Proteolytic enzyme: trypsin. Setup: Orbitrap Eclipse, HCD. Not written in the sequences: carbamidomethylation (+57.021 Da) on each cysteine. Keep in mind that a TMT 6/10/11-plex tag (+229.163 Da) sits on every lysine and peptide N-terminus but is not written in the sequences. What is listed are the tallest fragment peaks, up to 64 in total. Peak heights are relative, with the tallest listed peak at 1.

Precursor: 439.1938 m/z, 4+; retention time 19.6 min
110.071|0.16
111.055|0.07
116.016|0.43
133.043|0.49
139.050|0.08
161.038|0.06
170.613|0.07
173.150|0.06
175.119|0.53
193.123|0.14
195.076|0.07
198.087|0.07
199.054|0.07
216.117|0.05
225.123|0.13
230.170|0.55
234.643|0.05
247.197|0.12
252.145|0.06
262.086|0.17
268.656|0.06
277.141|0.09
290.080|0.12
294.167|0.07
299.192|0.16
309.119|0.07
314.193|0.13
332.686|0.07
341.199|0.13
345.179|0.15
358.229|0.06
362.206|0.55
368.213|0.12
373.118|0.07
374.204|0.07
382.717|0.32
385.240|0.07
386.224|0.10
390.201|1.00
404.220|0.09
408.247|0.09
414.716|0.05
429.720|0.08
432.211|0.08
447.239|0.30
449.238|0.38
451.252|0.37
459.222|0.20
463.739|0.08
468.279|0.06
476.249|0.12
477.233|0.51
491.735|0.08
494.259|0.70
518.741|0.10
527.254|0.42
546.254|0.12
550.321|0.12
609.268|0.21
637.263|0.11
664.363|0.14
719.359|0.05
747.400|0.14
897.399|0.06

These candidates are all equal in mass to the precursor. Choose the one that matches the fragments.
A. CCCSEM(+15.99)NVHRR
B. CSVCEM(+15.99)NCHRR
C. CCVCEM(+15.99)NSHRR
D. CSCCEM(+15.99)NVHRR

Best fit: D
b and y ions matched to peaks: 6 for A, 5 for B, 4 for C and 8 for D.

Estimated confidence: 99%
What each peak is:
110.071: imm H
133.043: imm C(cam)
175.119: y1
230.170: intact tag
234.643: y3^2
262.086: internal M(+15.99)N
290.080: internal CE
294.167: internal HR
314.193: y2-NH3
332.686: y5-NH3^2
341.199: y5^2
362.206: a1
382.717: y6-CH4SO^2
390.201: b1
414.716: y6^2
449.238: a2
451.252: y3-NH3
459.222: b2-H2O
468.279: y3
477.233: b2
550.321: y4-NH3
609.268: a3
637.263: b3
664.363: y5-NH3